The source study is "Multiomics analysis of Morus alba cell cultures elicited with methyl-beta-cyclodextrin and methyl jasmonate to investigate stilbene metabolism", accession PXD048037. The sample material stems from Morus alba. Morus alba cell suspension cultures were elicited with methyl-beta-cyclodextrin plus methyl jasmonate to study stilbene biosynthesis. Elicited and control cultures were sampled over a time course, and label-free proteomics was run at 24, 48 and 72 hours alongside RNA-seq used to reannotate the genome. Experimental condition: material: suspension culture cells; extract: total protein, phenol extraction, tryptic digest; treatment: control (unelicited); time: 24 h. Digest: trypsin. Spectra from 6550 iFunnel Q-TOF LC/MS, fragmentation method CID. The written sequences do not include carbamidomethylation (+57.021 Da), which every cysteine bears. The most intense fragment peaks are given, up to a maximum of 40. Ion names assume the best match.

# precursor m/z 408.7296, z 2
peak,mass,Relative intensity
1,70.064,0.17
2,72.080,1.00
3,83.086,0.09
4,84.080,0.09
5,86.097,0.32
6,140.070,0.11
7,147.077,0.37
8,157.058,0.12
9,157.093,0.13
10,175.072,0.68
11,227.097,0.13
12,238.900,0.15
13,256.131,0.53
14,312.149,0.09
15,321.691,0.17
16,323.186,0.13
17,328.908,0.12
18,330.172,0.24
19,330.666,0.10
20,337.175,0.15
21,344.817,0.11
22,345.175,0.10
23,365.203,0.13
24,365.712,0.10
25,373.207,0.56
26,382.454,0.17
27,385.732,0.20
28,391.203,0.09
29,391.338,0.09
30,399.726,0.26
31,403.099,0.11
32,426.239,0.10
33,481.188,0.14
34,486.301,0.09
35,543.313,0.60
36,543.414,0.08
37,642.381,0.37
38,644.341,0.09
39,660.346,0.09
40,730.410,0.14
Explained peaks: 373.207 is y3+ +PEK, 486.301 is y4+ +I, 543.313 is y5+ +G, 642.381 is y6+ +V, 321.691 is y6++, 175.072 is b2+ +SS, 157.058 is b2-H2O+, 256.131 is b3-H2O+, 426.239 is b5-H2O+, 147.077 is a2+, 399.726 is prec-H2O++, 70.064 is P immonium, 72.080 is V immonium, 84.080 is K-NH3 immonium, 86.097 is L/I immonium
Peptide matches:
1. SSVGIPEK - 0.95
PTMs: none; Molecular formula: C35H61N9O13; Calculated monoisotopic mass: 815.4389 Da; Precursor mass error: +7.1 ppm; Cleavages seen: 4 of 7; Measured neutral mass: 815.445 Da; Order not fixed by the main ion series: P6-K8